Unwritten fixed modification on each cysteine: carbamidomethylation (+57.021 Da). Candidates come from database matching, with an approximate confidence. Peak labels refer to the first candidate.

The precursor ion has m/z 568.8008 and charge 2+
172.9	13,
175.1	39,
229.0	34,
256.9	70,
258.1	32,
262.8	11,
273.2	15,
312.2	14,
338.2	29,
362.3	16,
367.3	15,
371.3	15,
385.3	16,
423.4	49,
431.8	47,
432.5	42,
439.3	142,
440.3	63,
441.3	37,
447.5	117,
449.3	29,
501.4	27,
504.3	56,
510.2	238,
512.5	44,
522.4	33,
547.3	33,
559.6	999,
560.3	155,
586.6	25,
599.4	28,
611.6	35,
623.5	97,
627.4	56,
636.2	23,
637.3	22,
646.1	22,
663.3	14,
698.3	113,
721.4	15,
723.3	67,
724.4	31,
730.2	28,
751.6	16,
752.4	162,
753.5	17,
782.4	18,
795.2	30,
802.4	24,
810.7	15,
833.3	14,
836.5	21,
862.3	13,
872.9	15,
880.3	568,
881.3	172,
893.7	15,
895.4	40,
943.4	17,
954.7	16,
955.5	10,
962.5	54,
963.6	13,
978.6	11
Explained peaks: 559.6 = precursor-18^2+, 880.3 = y7, 510.2 = y4, 881.3 = y7 isotope, 752.4 = y6, 439.3 = y3, 698.3 = b6, 623.5 = y5, 256.9 = b2, 627.4 = b5, 962.5 = b8, 512.5 = y8^2+, 175.1 = y1, 338.2 = y2, 599.4 = a5, 753.5 = y6 isotope, 963.6 = b8 isotope
Possible sequences:
1) LE[+14.0157]QEIATYR	high, 90%
PTMs: methylation on E2
Formula: C50H81N13O17
Mass error: -0.3 ppm
Intensity explained: 67%
Backbone bonds with an ion: 8 of 8
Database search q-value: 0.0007
Precursor neutral mass: 1135.587 Da
Residues whose order the peaks leave open: none

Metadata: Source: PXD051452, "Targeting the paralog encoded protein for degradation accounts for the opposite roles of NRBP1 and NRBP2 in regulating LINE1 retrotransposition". Sampled organism(s): Homo sapiens. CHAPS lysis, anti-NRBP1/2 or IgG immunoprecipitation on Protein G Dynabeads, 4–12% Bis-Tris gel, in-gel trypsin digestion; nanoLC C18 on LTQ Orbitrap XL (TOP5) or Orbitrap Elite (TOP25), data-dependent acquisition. Cleaved with trypsin. The fragment scans are low resolution (about ±0.5 m/z).